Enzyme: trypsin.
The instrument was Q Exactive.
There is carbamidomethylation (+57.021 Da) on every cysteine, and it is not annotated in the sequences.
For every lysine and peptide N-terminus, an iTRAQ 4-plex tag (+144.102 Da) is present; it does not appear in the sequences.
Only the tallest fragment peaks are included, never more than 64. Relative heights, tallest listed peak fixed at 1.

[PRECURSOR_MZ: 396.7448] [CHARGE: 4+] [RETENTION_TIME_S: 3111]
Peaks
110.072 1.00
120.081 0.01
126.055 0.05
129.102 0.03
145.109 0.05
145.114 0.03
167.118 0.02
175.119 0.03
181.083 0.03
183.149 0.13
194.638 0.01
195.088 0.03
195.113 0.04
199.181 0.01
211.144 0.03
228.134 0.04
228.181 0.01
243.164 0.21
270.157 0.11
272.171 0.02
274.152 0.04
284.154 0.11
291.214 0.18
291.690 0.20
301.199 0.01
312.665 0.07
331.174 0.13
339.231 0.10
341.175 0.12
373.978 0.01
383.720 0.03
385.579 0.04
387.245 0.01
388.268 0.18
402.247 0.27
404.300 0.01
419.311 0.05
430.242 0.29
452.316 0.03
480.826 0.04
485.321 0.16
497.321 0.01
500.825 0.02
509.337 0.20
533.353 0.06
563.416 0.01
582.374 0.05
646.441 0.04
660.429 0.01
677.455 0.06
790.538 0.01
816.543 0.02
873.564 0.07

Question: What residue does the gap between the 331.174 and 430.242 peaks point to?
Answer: A gap of 99.068 fits valine (V), residue mass 99.068.

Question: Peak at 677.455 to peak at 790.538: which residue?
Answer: The gap amounts to 113.083; the matching residue is leucine or isoleucine (L/I) at residue mass 113.084.

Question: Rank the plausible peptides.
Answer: EGVHGGLINKK
Estimated probability: 0.99
Next best: none found

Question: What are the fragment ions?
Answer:
* 291.21 = y1
* 563.42 = y2
* 677.46 = y3
* 339.23 = y3(2+)
* 790.54 = y4
* 452.32 = y5(2+)
* 480.83 = y6(2+)
* 509.34 = y7(2+)
* 385.58 = y8(3+)
* 274.15 = b1
* 331.17 = b2
* 430.24 = b3
* 284.15 = b4(2+)
* 312.67 = b5(2+)
* 341.18 = b6(2+)
* 660.43 = y3-NH3
* 500.83 = y7-NH3(2+)
* 402.25 = a3
* 195.09 = int. HG
* 228.13 = int. IN
* 387.25 = int. NK
* 110.07 = immonium H
* 145.11 = tag ion